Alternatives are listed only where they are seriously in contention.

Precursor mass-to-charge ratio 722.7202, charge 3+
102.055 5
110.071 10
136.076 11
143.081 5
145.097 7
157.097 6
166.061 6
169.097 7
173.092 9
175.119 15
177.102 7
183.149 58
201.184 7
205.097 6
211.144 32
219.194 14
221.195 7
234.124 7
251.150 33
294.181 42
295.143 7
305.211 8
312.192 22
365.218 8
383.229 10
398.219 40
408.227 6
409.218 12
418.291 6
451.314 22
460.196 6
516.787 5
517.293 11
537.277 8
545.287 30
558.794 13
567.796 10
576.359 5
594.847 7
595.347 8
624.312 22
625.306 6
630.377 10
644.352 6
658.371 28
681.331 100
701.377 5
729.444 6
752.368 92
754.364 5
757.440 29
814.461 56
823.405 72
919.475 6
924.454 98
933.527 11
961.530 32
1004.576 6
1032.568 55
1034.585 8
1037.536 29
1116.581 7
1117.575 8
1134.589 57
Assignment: LHFFLVGFAPLTAAGSQSFR 0.99
Mods: none; Bonds covered: 17 of 19; Neutral mass: 2165.139 Da; Order taken from the database: L1-H2, S18-F19
Identified fragments:
immonium H: 110.071
internal AA: 143.081
internal TA-CO: 145.097
internal VG: 157.097
internal AP: 169.097
internal TA: 173.092
y(1): 175.119
internal GF-CO: 177.102
internal PL-CO: 183.149
internal GF: 205.097
internal PL: 211.144
b(2): 251.150
internal PLT-H2O: 294.181
internal FF: 295.143
internal PLT: 312.192
internal APLT: 383.229
b(3): 398.219
internal FFL: 408.227
y(3): 409.218
b(9)++: 516.787
a(4): 517.293
y(4): 537.277
b(4): 545.287
y(11)-H2O++: 558.794
y(11)++: 567.796
y(5): 624.312
a(5): 630.377
b(5): 658.371
y(6): 681.331
a(6): 729.444
y(7): 752.368
b(6): 757.440
b(7): 814.461
y(8): 823.405
y(9): 924.454
b(8): 961.530
a(9): 1004.576
b(9): 1032.568
y(10): 1037.536
y(11)-H2O: 1116.581
y(11)-H2O M+1: 1117.575
y(11): 1134.589

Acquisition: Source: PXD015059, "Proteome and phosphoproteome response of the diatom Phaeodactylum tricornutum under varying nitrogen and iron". Origin (species): Phaeodactylum tricornutum. Recorded for this sample: material: cells. Proteolysis was carried out with trypsin. Tandem mass spectra were obtained on LTQ Orbitrap Velos.